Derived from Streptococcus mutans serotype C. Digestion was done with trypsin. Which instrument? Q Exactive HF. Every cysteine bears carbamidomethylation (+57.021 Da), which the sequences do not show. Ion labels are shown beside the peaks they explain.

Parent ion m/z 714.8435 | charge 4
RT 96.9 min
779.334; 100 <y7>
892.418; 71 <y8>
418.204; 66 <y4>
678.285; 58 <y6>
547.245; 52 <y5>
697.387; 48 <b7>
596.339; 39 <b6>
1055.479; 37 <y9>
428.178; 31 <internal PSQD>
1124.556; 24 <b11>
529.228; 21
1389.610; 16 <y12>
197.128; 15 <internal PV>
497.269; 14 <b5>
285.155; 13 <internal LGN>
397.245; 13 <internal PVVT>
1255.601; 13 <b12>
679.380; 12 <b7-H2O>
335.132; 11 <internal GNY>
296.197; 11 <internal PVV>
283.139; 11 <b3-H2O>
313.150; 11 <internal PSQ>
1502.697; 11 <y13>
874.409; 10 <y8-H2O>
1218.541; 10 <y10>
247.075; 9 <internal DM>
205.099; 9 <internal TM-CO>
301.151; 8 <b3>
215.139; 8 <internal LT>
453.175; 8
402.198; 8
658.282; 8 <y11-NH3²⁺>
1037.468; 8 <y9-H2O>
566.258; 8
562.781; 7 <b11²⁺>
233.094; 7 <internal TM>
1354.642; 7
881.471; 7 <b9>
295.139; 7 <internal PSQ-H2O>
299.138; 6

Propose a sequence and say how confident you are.
DGKPVVTPSQDMVLGNYYLTMEGADR
Confidence: very strong, 99%

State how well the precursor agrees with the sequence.
The deviation from the calculated m/z of 714.8440 is -0.7 ppm.

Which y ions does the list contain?
y4, y5, y6, y7, y8, y9, y10, y12 and y13.

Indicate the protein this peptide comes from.
DNA-directed RNA polymerase subunit beta' (rpoC, Q8DS47), residues 485 to 510.